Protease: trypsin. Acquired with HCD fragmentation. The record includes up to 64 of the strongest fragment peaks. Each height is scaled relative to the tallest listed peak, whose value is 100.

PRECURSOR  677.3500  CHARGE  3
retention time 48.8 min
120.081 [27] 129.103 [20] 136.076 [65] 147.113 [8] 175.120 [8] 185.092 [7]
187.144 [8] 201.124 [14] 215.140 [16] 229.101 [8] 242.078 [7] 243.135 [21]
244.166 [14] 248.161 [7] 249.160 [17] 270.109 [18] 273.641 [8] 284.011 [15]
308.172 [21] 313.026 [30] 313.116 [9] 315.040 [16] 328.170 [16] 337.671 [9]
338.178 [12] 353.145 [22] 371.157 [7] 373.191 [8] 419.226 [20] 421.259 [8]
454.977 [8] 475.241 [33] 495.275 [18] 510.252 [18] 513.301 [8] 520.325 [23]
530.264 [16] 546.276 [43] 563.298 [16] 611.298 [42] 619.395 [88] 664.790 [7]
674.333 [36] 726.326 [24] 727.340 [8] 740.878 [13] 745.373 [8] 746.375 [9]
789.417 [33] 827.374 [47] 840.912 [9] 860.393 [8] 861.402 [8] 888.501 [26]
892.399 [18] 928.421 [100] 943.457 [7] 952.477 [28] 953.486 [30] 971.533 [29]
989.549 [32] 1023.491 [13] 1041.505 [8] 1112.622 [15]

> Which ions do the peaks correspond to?
ion	m/z
immonium F	120.081
y1	175.120
internal-TI-CO	187.144
internal-TI	215.140
internal-PGD	270.109
b2	308.172
internal-PGDT	371.157
b3	421.259
b9(2+)	495.275
y4	510.252
b4	520.325
y5	611.298
b5	619.395
y6	726.326
b15(2+)	789.417
y7	827.374
b8	888.501
y8	928.421
b9-H2O	971.533
b9	989.549
y9-H2O	1023.491
y9	1041.505

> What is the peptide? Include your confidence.
1. (ac)-KHLVVPGDTITTDTGFMR [95%]

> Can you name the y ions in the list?
y1, y4, y5, y6, y7, y8 and y9.